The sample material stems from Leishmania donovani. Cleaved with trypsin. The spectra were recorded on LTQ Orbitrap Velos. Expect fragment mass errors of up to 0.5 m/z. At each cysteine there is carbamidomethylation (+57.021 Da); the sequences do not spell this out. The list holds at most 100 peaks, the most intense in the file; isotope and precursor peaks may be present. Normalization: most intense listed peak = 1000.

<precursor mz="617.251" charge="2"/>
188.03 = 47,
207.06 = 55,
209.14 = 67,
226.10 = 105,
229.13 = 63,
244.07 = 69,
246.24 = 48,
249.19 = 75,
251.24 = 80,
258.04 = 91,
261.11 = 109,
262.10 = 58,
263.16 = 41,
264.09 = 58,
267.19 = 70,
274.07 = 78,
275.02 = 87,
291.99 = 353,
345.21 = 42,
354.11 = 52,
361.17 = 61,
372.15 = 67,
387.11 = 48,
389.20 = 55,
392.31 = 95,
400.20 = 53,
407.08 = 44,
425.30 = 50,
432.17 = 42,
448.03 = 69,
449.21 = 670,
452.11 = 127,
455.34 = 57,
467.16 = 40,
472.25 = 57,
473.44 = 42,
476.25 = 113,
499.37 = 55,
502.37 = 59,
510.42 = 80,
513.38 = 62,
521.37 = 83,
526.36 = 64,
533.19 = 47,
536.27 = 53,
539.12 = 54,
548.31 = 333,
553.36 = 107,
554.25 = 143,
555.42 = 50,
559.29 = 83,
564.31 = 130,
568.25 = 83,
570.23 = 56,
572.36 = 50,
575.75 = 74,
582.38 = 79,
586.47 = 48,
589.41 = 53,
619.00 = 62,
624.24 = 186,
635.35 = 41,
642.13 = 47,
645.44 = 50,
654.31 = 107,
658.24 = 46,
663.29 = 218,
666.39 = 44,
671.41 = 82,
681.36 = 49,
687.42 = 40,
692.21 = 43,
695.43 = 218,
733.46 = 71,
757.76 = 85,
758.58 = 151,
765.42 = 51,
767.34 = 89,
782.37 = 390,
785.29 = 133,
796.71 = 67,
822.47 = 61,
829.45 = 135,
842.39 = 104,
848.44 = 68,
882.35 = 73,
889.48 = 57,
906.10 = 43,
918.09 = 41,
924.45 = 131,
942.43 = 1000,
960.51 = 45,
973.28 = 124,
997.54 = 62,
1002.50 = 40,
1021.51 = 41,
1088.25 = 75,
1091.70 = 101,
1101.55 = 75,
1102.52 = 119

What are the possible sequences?
#1 MCCSFVGMNK (confidence 99%)

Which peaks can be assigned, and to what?
261.11 = y2, 264.09 = a2, 274.07 = b2-18, 275.02 = y5^2 or b2-17, 291.99 = b2, 392.31 = y3, 432.17 = y4-17, 449.21 = y4, 452.11 = b3, 539.12 = b4, 548.31 = y5, 695.43 = y6, 767.34 = b6-18, 782.37 = y7, 785.29 = b6, 842.39 = b7, 924.45 = y8-18, 942.43 = y8, 973.28 = b8, 1102.52 = y9

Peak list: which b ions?
b2, b3, b4, b6, b7 and b8.